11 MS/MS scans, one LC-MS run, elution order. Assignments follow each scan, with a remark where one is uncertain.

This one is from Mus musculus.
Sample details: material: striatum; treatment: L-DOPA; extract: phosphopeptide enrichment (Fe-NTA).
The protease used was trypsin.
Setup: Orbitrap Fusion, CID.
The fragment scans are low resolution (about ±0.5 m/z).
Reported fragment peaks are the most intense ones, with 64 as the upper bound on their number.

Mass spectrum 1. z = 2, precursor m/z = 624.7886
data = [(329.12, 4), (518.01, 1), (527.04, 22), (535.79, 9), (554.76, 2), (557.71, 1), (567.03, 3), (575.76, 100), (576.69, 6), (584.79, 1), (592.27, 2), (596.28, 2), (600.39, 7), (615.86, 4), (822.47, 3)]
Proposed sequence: [TMT6plex]-S[Phospho]RSLS[Phospho]PGR - 30%; [TMT6plex]-SRS[Phospho]LS[Phospho]PGR - 25%; something unlisted - 45%
The fragments leave the site open.
What each peak is for the leading candidate: 329.12 = y3 | 822.47 = b5-H3PO4 | 575.76 = p-H3PO4++ | 615.86 = p-H2O++

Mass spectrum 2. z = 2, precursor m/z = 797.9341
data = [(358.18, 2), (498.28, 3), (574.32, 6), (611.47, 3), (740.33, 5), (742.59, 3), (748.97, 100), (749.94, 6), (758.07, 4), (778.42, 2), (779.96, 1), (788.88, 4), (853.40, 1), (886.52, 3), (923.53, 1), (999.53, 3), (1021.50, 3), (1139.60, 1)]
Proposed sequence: [TMT6plex]-QAS[Phospho]ISGPAPTK[TMT6plex] - 99%
What each peak is: 574.32 = y3 | 742.59 = y5 | 886.52 = y7 | 999.53 = y8 | 853.40 = b6 | 1021.50 = b8 | 1139.60 = y10-H3PO4 | 498.28 = b3-H3PO4 | 611.47 = b4-H3PO4 | 778.42 = b5-H2O | 923.53 = b8-H3PO4 | 748.97 = p-H3PO4++ | 788.88 = p-H2O++

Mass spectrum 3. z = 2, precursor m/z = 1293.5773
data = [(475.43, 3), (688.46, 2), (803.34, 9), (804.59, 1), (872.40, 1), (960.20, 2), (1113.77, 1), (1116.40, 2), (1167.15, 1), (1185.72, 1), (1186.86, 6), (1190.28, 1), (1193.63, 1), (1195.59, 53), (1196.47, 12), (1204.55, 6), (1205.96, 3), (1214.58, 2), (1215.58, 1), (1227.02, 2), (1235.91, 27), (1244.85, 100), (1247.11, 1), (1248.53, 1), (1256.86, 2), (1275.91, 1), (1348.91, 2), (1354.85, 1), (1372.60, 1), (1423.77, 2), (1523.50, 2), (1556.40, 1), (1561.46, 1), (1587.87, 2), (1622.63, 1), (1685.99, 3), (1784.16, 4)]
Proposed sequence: [TMT6plex]-NSQEDS[Phospho]EDS[Phospho]EEK[TMT6plex]DVK[TMT6plex] - 90%
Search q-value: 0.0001
What each peak is: 475.43 = y2 | 1205.96 = y6 | 1784.16 = y10 | 803.34 = b5 | 1214.58 = b8 | 1685.99 = y10-H3PO4 | 872.40 = b6-H3PO4 | 1244.85 = p-H3PO4++ | 1215.58 = b8 13C

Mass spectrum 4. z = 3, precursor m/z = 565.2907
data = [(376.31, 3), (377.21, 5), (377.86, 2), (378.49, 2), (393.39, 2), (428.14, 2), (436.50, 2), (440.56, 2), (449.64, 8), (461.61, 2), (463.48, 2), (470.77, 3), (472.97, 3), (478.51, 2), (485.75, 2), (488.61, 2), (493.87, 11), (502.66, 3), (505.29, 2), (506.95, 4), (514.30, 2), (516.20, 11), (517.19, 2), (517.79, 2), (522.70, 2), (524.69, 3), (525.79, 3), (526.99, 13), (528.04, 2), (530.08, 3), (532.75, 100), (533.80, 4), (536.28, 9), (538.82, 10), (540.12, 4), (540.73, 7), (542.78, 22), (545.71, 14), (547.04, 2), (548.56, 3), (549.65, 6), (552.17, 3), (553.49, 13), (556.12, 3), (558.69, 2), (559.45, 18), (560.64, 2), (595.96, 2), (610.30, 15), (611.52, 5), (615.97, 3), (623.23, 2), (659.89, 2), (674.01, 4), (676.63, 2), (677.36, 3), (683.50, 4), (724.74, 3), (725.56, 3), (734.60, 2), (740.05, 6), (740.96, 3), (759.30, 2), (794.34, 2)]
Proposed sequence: [TMT6plex]-LSRS[Phospho]ESDFSK[TMT6plex] - 35%; [TMT6plex]-LSRSES[Phospho]DFSK[TMT6plex] - 35%; [TMT6plex]-LS[Phospho]RSESDFSK[TMT6plex] - 25%
The fragments leave the site open.
What each peak is for the leading candidate: 376.31 = y1 | 610.30 = y3 | 542.78 = b7++ | 545.71 = y7-H2O++ | 493.87 = b7-H3PO4++ | 532.75 = p-H3PO4+++ | 559.45 = p-H2O+++

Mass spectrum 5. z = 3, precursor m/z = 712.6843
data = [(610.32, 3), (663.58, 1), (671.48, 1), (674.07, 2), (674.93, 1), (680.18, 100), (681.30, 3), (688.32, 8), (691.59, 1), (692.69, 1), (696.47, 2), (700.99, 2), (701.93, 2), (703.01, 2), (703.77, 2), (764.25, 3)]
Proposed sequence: [TMT6plex]-NDVSRENS[Phospho]TVDFSK[TMT6plex] - 25%; [TMT6plex]-NDVSRENST[Phospho]VDFSK[TMT6plex] - 15%; [TMT6plex]-NDVS[Phospho]RENSTVDFSK[TMT6plex] - 15%; [TMT6plex]-NDVSRENSTVDFS[Phospho]K[TMT6plex] - 5%; something unlisted - 40%
The fragments leave the site open.
What each peak is for the leading candidate: 610.32 = y3 | 680.18 = p-H3PO4+++

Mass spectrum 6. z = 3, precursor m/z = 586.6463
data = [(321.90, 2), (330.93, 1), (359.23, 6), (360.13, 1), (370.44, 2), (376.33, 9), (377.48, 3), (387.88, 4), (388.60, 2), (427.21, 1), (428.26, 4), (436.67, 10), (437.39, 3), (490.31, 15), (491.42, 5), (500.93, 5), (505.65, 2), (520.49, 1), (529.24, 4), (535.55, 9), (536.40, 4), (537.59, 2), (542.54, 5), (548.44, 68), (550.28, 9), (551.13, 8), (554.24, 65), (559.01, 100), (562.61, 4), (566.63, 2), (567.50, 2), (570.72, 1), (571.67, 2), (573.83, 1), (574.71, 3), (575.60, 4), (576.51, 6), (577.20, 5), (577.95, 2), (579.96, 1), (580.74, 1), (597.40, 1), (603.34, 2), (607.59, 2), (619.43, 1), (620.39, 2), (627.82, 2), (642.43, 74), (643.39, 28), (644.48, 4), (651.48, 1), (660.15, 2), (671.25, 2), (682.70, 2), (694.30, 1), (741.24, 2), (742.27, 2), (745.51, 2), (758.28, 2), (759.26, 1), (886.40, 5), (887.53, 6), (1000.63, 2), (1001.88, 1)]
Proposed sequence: [TMT6plex]-VAEIPFNST[Phospho]NK[TMT6plex] - 60%; [TMT6plex]-VAEIPFNS[Phospho]TNK[TMT6plex] - 35%
The fragments leave the site open.
What each peak is for the leading candidate: 376.33 = y1 | 490.31 = y2 | 671.25 = y3 | 758.28 = y4 | 436.67 = y5++ | 559.01 = y7++ | 529.24 = b3 | 642.43 = b4 | 370.44 = b5++ | 886.40 = b6 | 500.93 = b7++ | 359.23 = y1-NH3 | 741.24 = y4-NH3 | 387.88 = y5-H3PO4++ | 535.55 = b8-H2O++ | 554.24 = p-H3PO4+++ | 360.13 = y1-NH3 13C | 377.48 = y1 13C | 491.42 = y2 13C | 643.39 = b4 13C

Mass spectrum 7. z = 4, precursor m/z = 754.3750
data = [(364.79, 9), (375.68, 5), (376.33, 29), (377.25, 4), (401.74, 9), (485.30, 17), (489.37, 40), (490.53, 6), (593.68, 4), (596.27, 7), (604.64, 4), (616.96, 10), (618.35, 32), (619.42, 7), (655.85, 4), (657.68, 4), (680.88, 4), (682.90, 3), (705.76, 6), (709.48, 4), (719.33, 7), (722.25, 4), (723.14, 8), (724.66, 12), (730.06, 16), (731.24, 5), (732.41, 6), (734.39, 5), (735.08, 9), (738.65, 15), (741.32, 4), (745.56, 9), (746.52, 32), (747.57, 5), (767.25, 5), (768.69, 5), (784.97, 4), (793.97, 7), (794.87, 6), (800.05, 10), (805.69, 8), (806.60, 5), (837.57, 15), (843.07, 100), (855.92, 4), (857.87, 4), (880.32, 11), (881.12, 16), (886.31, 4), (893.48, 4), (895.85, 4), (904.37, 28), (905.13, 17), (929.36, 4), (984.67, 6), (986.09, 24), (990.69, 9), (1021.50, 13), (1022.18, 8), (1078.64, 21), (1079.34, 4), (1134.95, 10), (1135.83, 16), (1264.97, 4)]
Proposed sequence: [TMT6plex]-ATT[Phospho]PPNQGRPDS[Phospho]PVYANLQELK[TMT6plex] - 75%; [TMT6plex]-AT[Phospho]TPPNQGRPDS[Phospho]PVYANLQELK[TMT6plex] - 20%
The fragments leave the site open.
What each peak is for the leading candidate: 376.33 = y1 | 489.37 = y2 | 618.35 = y3 | 746.52 = y4 | 723.14 = b11++ | 904.37 = b14++ | 986.09 = b15++ | 1021.50 = b16++ | 1078.64 = b17++ | 1134.95 = b18++ | 485.30 = b3-H3PO4 | 843.07 = y13-H3PO4++ or y12++ | 730.06 = p-H3PO4++++ | 377.25 = y1 13C | 490.53 = y2 13C | 619.42 = y3 13C | 747.57 = y4 13C

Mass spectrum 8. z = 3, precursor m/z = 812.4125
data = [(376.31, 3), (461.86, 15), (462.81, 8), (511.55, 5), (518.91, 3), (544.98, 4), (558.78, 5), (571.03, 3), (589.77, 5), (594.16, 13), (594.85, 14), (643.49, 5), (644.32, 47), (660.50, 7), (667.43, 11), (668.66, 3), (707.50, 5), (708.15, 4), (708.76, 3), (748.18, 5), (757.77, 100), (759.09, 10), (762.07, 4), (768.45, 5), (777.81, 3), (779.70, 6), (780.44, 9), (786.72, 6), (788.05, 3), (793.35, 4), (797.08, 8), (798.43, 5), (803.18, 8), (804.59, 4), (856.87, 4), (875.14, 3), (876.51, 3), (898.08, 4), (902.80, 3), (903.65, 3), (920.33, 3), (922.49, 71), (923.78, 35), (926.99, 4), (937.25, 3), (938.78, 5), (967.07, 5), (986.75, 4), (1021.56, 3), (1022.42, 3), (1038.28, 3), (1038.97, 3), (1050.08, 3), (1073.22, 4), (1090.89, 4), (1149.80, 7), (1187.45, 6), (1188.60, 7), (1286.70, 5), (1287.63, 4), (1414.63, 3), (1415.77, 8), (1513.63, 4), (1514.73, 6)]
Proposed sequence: [TMT6plex]-NAS[Phospho]TFEEVVQVPSAYQK[TMT6plex] - 55%; [TMT6plex]-NAST[Phospho]FEEVVQVPSAYQK[TMT6plex] - 40%
The fragments leave the site open.
What each peak is for the leading candidate: 376.31 = y1 | 667.43 = y3 | 922.49 = y6 | 461.86 = y6++ | 1149.80 = y8 | 803.18 = y12++ | 1187.45 = b8 | 594.16 = b8++ | 1286.70 = b9 | 1414.63 = b10 | 1513.63 = b11 | 757.77 = b11++ | 1188.60 = b9-H3PO4 | 1415.77 = b11-H3PO4 | 797.08 = b12-H2O++ | 1287.63 = b9 13C

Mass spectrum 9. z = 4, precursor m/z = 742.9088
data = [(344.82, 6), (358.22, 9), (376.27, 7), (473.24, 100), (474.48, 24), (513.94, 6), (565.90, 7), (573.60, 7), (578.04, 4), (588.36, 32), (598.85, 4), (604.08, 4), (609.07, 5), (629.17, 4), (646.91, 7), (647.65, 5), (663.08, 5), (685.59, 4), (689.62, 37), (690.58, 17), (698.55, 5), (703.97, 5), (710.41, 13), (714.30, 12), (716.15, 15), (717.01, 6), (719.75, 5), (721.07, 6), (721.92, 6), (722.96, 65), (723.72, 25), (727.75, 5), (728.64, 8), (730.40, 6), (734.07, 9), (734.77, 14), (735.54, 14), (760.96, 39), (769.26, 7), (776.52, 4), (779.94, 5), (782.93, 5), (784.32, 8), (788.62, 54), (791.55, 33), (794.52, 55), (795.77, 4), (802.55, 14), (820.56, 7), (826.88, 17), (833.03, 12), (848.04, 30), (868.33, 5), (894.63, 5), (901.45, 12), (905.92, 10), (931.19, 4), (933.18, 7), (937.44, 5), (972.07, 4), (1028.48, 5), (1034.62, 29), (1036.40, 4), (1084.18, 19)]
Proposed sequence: [TMT6plex]-K[TMT6plex]VSVSES[Phospho]NVLLDEEVLTDPK[TMT6plex] - 50%; [TMT6plex]-K[TMT6plex]VSVS[Phospho]ESNVLLDEEVLTDPK[TMT6plex] - 30%; [TMT6plex]-K[TMT6plex]VS[Phospho]VSESNVLLDEEVLTDPK[TMT6plex] - 15%
The fragments leave the site open.
What each peak is for the leading candidate: 376.27 = y1 | 473.24 = y2 | 588.36 = y3 | 689.62 = y4 | 802.55 = y5 | 901.45 = y6 | 734.77 = b9++ | 791.55 = b10++ | 848.04 = b11++ | 905.92 = b12++ | 1034.62 = b14++ | 1084.18 = b15++ | 358.22 = y1-H2O | 690.58 = y4 13C

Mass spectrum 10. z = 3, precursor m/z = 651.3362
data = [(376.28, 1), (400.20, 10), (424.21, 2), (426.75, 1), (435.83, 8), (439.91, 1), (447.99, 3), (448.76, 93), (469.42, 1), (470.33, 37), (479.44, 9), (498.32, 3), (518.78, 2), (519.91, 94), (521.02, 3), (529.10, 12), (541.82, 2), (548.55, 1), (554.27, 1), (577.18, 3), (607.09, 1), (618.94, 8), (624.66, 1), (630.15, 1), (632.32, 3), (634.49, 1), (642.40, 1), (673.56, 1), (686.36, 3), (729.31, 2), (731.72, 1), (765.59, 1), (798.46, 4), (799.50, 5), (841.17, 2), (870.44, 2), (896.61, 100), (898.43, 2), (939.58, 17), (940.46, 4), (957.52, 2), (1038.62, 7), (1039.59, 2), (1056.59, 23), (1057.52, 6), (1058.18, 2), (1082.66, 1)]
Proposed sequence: [TMT6plex]-DLDLLASVPS[Phospho]PSSVSR - 90%
What each peak is: 632.32 = y6 | 448.76 = y8++ | 498.32 = y9++ | 686.36 = b4 | 799.50 = b5 | 870.44 = b6 | 435.83 = b6++ | 957.52 = b7 | 479.44 = b7++ | 1056.59 = b8 | 529.10 = b8++ | 798.46 = y8-H3PO4 | 939.58 = b7-H2O | 1038.62 = b8-H2O | 519.91 = b8-H2O++ | 940.46 = b7-H2O 13C | 1039.59 = b8-H2O 13C | 1057.52 = b8 13C

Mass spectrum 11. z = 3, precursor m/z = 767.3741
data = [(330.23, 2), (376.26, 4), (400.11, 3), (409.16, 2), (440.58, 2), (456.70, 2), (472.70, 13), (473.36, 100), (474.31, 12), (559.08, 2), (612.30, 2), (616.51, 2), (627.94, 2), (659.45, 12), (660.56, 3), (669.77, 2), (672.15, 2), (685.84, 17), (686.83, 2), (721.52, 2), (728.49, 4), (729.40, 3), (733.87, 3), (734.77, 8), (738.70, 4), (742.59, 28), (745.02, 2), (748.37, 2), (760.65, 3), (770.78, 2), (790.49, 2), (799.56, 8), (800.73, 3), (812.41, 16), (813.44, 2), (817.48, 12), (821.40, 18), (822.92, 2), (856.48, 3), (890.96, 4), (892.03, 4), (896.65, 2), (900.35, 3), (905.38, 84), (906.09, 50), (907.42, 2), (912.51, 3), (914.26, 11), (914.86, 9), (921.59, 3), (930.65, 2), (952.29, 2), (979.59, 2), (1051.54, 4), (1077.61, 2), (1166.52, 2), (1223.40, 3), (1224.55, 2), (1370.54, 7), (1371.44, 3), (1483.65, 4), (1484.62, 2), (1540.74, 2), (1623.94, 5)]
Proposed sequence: [TMT6plex]-SSSMSY[Phospho]VDGFIGTWPK[TMT6plex] - 70%; [TMT6plex]-SSSMS[Phospho]YVDGFIGTWPK[TMT6plex] - 30%
The fragments leave the site open.
What each peak is for the leading candidate: 473.36 = y2 | 659.45 = y3 | 817.48 = y5 | 1077.61 = y7 | 1051.54 = b7 | 1166.52 = b8 | 1223.40 = b9 | 612.30 = b9++ | 1370.54 = b10 | 685.84 = b10++ | 1483.65 = b11 | 742.59 = b11++ | 1540.74 = b12 | 821.40 = b13++ | 914.26 = b14++ | 799.56 = y5-H2O | 912.51 = y6-H2O | 616.51 = y9-H2O++ | 812.41 = b13-H2O++ | 905.38 = y13++ or b14-H2O++ | 474.31 = y2 13C | 660.56 = y3 13C | 800.73 = y5-H2O 13C | 1224.55 = b9 13C | 1371.44 = b10 13C | 1484.62 = b11 13C